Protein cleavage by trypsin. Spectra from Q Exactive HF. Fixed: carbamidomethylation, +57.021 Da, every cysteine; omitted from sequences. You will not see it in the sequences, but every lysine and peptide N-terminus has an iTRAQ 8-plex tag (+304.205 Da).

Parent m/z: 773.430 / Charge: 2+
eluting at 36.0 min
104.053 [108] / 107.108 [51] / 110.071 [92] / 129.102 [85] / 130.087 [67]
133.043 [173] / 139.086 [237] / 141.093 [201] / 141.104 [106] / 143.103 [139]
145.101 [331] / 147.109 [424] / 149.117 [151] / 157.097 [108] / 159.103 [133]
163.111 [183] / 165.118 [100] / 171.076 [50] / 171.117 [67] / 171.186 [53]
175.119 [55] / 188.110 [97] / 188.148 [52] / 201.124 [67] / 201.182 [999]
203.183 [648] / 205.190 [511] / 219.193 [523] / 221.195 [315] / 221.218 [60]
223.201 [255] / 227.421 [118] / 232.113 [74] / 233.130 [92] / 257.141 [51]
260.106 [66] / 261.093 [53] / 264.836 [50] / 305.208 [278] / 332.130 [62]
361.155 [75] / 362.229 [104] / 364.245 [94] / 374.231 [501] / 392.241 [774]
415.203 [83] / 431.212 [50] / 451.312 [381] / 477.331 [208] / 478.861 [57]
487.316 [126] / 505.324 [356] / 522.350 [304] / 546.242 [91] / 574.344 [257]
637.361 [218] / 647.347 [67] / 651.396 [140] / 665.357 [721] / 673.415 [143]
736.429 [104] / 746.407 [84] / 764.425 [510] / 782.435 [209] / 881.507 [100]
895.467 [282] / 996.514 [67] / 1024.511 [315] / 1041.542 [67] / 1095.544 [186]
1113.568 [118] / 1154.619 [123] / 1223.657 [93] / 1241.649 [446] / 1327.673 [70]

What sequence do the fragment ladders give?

Precursor: m/z 773.430; charge: 2+; neutral mass: 1544.845 Da.

y ions in order from the C-terminus, measured from water plus a proton (19.018):
y1 451.312: +432.294 = K(+304.21)
y2 522.350: +71.038 = A
y3 651.396: +129.046 = E
y4 782.435: +131.039 = M
y5 881.507: +99.072 = V
y6 1041.542: +160.035 = C(+57.02)
y7 1154.619: +113.077 = L/I
The gap from the last y ion to the whole peptide (MH+) is 391.23, which corresponds to S with the terminal +304.21

b ladder as read from the N-terminus, with a proton (1.007) as the base:
b1 392.241: +391.234 = S with the terminal +304.21
b2 505.324: +113.083 = L/I
b3 665.357: +160.033 = C(+57.02)
b4 764.425: +99.068 = V
b5 895.467: +131.042 = M
b6 1024.511: +129.044 = E
b7 1095.544: +71.033 = A
Going from the last b ion to the whole peptide (MH+ minus water): 432.30 = K(+304.21)

We match the spectrum to SLCVMEAK, calculated mass 1544.852 Da. The steps do not tell L from I, so the letters chosen there are not shown by the ladders.

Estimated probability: 99%
Interpreted peaks: 451.31: y1, 522.35: y2, 651.40: y3, 782.44: y4, 881.51: y5, 1041.54: y6, 1154.62: y7, 392.24: b1, 505.32: b2, 665.36: b3, 764.43: b4, 895.47: b5, 1024.51: b6, 1095.54: b7, 487.32: b2-H2O, 647.35: b3-H2O, 746.41: b4-H2O, 364.25: a1, 477.33: a2, 637.36: a3, 736.43: a4, 996.51: a6, 104.05: M immonium, 133.04: C(cam) immonium